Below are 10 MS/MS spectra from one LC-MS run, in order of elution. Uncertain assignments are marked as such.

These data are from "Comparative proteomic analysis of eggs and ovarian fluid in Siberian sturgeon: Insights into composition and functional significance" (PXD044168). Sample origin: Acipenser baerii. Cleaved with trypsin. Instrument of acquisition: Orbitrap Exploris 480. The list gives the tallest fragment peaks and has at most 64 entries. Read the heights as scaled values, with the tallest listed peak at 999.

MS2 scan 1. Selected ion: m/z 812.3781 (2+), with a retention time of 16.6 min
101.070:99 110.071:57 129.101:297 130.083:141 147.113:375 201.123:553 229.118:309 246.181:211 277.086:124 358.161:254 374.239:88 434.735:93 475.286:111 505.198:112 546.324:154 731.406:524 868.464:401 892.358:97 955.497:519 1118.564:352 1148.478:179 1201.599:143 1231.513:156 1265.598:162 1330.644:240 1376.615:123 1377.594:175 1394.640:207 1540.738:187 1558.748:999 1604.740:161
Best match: DIEM(ox)YSHGQATQVK at M+1
Probability: 99%
Matched intensity: 80%
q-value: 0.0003
Source protein: Guanylate cyclase (EOD39_8564, A0A662YZ26)
Position in protein: 2484-2497
Fragment ions:
m/z 147.113: y1
m/z 246.181: y2
m/z 374.239: y3
m/z 475.286: y4
m/z 546.324: y5
m/z 731.406: y7
m/z 868.464: y8
m/z 434.735: y8²⁺
m/z 955.497: y9
m/z 1118.564: y10
m/z 1265.598: y11
m/z 1394.640: y12
m/z 229.118: b2
m/z 358.161: b3
m/z 505.198: b4
m/z 892.358: b7
m/z 1148.478: b10
m/z 1377.594: b12
m/z 129.101: y1-H2O
m/z 1201.599: y11-CH4SO
m/z 1330.644: y12-CH4SO
m/z 1376.615: y12-H2O
m/z 1231.513: b11-H2O
m/z 201.123: a2
m/z 277.086: int(EM(ox))
m/z 101.070: immonium Q
m/z 110.071: immonium H

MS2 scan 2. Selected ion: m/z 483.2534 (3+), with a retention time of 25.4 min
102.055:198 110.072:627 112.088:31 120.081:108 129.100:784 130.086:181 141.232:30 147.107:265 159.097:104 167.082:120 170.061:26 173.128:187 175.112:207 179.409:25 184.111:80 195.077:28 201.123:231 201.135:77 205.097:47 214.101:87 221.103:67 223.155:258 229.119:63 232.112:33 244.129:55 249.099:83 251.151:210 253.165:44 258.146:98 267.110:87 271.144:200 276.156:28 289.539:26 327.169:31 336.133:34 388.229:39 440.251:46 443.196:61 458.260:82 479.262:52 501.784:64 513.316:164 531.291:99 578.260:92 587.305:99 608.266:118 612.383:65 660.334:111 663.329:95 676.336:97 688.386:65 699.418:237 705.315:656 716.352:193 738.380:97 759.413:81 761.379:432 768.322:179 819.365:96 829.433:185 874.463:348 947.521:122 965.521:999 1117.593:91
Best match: VETDKLTENLER at M+1
Probability: 90%
Matched intensity: 17%
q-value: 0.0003
Source protein: Vitellogenin (AOXY_G13921, A0AAD8D8W9)
Position in protein: 1147-1158
Fragment ions:
m/z 531.291: y4
m/z 660.334: y5
m/z 761.379: y6
m/z 874.463: y7
m/z 501.784: y8²⁺
m/z 1117.593: y9
m/z 229.119: b2
m/z 201.123: a2
m/z 102.055: immonium E
m/z 112.088: immonium R-NH3

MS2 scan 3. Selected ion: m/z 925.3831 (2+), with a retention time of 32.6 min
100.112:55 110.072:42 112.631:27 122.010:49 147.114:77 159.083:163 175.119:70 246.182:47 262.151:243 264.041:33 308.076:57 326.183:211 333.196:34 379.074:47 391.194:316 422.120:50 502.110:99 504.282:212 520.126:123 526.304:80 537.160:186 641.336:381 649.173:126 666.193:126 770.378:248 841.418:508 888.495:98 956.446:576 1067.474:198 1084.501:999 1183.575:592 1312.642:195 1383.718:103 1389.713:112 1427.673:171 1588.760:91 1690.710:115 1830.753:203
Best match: TGC(mmts)NDEVQDAEHIESR at M+1
Probability: 99%
Matched intensity: 69%
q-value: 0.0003
Source protein: Perilipin (PLIN2, A0AAD8GKS6)
Position in protein: 293-308
Fragment ions:
m/z 175.119: y1
m/z 262.151: y2
m/z 391.194: y3
m/z 504.282: y4
m/z 641.336: y5
m/z 770.378: y6
m/z 841.418: y7
m/z 956.446: y8
m/z 1084.501: y9
m/z 1183.575: y10
m/z 1690.710: y14
m/z 308.076: b3
m/z 422.120: b4
m/z 666.193: b6
m/z 1067.474: y9-NH3
m/z 520.126: b5-NH3
m/z 379.074: int(C(mmts)ND)
m/z 110.072: immonium H

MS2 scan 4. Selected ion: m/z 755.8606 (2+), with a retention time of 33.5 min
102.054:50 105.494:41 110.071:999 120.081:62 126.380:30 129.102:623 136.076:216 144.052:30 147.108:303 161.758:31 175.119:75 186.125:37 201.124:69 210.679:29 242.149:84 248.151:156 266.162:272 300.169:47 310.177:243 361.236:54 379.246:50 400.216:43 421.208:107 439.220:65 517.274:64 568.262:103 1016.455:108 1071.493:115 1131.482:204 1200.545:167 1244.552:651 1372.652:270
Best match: HKLDVTC(mmts)VEEYK at M+1
Probability: 99%
Matched intensity: 83%
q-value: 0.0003
Fragment ions:
m/z 310.177: y2
m/z 439.220: y3
m/z 568.262: y4
m/z 1016.455: y8
m/z 1131.482: y9
m/z 1244.552: y10
m/z 1372.652: y11
m/z 266.162: b2
m/z 379.246: b3
m/z 1071.493: b9
m/z 1200.545: b10
m/z 129.102: y1-H2O
m/z 421.208: y3-H2O
m/z 248.151: b2-H2O
m/z 361.236: b3-H2O
m/z 201.124: int(VT)
m/z 110.071: immonium H
m/z 136.076: immonium Y

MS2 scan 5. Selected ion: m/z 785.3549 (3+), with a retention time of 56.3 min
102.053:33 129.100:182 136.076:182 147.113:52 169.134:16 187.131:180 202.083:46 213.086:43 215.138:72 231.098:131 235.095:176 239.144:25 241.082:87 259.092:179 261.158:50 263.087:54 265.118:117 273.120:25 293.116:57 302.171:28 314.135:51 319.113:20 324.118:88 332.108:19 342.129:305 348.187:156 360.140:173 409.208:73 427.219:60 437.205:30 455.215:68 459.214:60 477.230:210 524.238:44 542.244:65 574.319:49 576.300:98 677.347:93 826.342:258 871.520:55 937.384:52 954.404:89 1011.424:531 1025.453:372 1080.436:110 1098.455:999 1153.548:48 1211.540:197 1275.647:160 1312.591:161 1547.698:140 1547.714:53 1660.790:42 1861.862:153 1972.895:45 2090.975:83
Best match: C(mmts)LTQSNISGSYKPFNIETC(mmts)R at M+1
Probability: 90%
Matched intensity: 21%
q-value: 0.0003
Fragment ions:
m/z 324.118: y2
m/z 213.086: y3²⁺
m/z 1025.453: y8
m/z 1153.548: y9
m/z 1547.698: y13
m/z 1660.790: y14
m/z 1861.862: y16
m/z 2090.975: y18
m/z 263.087: b2
m/z 1972.895: y17-NH3
m/z 235.095: a2
m/z 136.076: immonium Y

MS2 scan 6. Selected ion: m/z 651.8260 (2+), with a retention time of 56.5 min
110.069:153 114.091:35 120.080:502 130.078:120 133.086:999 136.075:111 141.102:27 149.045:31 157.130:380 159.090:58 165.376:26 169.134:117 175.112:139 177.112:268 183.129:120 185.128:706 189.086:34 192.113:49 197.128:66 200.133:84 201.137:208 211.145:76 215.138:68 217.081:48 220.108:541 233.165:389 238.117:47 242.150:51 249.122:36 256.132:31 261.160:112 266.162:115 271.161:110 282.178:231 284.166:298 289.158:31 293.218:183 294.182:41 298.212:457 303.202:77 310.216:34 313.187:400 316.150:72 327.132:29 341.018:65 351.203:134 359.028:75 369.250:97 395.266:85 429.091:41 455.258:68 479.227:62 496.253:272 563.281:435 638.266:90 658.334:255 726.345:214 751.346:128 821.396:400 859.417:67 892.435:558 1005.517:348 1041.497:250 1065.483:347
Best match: FLTDVYPDGFK at M+1
Probability: 50%
Fragment ions:
m/z 294.182: y2
m/z 351.203: y3
m/z 563.281: y5
m/z 726.345: y6
m/z 1041.497: y9
m/z 261.160: b2
m/z 233.165: a2
m/z 120.080: immonium F
m/z 136.075: immonium Y

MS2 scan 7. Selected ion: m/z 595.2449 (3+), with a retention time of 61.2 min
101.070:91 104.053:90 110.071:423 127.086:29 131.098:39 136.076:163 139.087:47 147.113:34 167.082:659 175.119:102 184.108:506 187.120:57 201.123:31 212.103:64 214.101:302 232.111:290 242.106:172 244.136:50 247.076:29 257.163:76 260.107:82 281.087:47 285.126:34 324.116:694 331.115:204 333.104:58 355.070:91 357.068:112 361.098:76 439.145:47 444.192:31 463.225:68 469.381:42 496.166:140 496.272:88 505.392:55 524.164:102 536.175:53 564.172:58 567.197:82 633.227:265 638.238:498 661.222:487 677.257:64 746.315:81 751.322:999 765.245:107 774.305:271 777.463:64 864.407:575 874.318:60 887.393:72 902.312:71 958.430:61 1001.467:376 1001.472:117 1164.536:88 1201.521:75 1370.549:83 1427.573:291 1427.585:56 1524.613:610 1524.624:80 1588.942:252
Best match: QMPGGC(mmts)YHILAQDC(mmts)R
Probability: 99%
Matched intensity: 54%
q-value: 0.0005
Fragment ions:
m/z 175.119: y1
m/z 324.116: y2
m/z 439.145: y3
m/z 567.197: y4
m/z 638.238: y5
m/z 751.322: y6
m/z 864.407: y7
m/z 1001.467: y8
m/z 1164.536: y9
m/z 1370.549: y11
m/z 1427.573: y12
m/z 1524.624: y13
m/z 260.107: b2
m/z 677.257: y11-NH3²⁺
m/z 765.245: b7-H2O
m/z 902.312: b8-H2O
m/z 101.070: a1
m/z 232.111: a2
m/z 212.103: int(PGG)
m/z 361.098: int(PGGC(mmts))
m/z 524.164: int(PGGC(mmts)Y)
m/z 661.222: int(PGGC(mmts)YH)
m/z 104.053: immonium M
m/z 110.071: immonium H
m/z 136.076: immonium Y

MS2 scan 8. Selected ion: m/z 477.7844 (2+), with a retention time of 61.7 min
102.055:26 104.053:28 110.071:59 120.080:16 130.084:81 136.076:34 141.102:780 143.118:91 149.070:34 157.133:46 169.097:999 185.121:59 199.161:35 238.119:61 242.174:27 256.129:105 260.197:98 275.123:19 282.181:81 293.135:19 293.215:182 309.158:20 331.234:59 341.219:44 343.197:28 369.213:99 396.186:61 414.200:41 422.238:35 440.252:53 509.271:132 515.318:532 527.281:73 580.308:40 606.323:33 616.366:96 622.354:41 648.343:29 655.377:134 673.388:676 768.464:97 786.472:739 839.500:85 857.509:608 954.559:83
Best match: PAIGTPSALK
Probability: 99%
Matched intensity: 83%
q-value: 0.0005
Fragment ions:
m/z 260.197: y2
m/z 331.234: y3
m/z 515.318: y5
m/z 616.366: y6
m/z 673.388: y7
m/z 786.472: y8
m/z 857.509: y9
m/z 169.097: b2
m/z 282.181: b3
m/z 440.252: b5
m/z 130.084: y1-NH3
m/z 655.377: y7-H2O
m/z 768.464: y8-H2O
m/z 839.500: y9-H2O
m/z 422.238: b5-H2O
m/z 606.323: b7-H2O
m/z 141.102: a2
m/z 954.559: precursor
m/z 238.119: int(GTP-H2O)
m/z 256.129: int(GTP)
m/z 343.197: int(AIGT)
m/z 369.213: int(IGTP)

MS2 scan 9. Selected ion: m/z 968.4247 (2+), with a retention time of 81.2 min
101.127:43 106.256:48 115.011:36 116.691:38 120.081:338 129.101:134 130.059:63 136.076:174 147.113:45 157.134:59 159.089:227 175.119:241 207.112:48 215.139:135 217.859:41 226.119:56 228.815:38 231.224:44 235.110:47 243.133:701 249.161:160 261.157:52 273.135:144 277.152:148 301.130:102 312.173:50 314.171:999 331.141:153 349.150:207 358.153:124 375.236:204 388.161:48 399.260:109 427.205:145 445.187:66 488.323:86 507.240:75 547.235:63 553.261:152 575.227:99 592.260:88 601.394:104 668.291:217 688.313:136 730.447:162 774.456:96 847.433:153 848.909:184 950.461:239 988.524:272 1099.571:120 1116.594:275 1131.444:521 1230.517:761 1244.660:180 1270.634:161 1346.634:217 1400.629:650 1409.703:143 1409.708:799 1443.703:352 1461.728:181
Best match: FSNWGIVC(mmts)NSLDEYNK at M+1
Probability: 99%
Matched intensity: 35%
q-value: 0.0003
Fragment ions:
m/z 147.113: y1
m/z 261.157: y2
m/z 553.261: y4
m/z 668.291: y5
m/z 1131.444: y9
m/z 1230.517: y10
m/z 1400.629: y12
m/z 235.110: b2
m/z 349.150: b3
m/z 592.260: b5
m/z 331.141: b3-H2O
m/z 575.227: b5-NH3
m/z 688.313: b6-NH3
m/z 207.112: a2
m/z 358.153: int(NWG)
m/z 388.161: int(SNW)
m/z 445.187: int(SNWG)
m/z 120.081: immonium F
m/z 136.076: immonium Y
m/z 159.089: immonium W

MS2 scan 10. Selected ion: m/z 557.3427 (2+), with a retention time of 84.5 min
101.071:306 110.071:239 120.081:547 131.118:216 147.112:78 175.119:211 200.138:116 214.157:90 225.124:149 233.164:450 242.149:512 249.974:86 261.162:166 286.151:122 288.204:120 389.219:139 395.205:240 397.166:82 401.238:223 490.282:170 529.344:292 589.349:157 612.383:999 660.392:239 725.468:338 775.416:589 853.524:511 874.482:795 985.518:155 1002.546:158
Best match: FLQLT(-h2o)QLLR
Probability: 90%
Matched intensity: 55%
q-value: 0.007
Fragment ions:
m/z 175.119: y1
m/z 288.204: y2
m/z 529.344: y4
m/z 612.383: y5
m/z 725.468: y6
m/z 853.524: y7
m/z 261.162: b2
m/z 389.219: b3
m/z 233.164: a2
m/z 214.157: int(LQ-CO)
m/z 242.149: int(LQ)
m/z 101.071: immonium Q
m/z 120.081: immonium F